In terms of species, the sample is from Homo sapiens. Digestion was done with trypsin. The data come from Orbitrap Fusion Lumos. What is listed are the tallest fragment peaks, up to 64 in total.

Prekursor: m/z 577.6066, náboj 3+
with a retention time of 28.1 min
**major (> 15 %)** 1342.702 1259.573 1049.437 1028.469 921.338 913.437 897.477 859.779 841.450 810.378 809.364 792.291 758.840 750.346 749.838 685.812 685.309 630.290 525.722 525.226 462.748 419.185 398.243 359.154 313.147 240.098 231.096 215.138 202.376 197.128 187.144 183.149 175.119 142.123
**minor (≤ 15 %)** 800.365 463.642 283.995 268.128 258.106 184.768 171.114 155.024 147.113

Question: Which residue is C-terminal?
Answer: Arginine, written R.

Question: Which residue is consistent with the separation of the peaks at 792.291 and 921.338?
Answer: The gap amounts to 129.047; the matching residue is glutamate (E) at residue mass 129.043.

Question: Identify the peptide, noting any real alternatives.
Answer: ITEQPLKEEEDEDR, probability 99%

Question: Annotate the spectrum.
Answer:
y1 +R 175.119
y3 +ED 419.185
y6 +EED 792.291
y7 +E 921.338
y8 +K 1049.437
y8²⁺ 525.226
y10 +PL 1259.573
y10²⁺ 630.290
y12²⁺ +EQ 758.840
y13²⁺ +T 809.364
b2 +IT 215.138
y11-H2O²⁺ 685.309
y11-NH3²⁺ 685.812
y12-H2O²⁺ 749.838
y13-H2O²⁺ 800.365
b2-H2O 197.128
a2 187.144
internal-TE 231.096
internal-EQ-H2O 240.098
internal-EQ 258.106
internal-TEQ 359.154
y12-H2O²⁺ isotope 750.346

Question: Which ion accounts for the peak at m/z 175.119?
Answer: For m/z 175.119, the assignment is y1: the last residue (R), charge 1+.

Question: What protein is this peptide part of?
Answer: Ermin (ERMN, Q8TAM6), residues 134 to 147.

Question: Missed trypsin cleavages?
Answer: 1, located after K7.

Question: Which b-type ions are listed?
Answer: b2.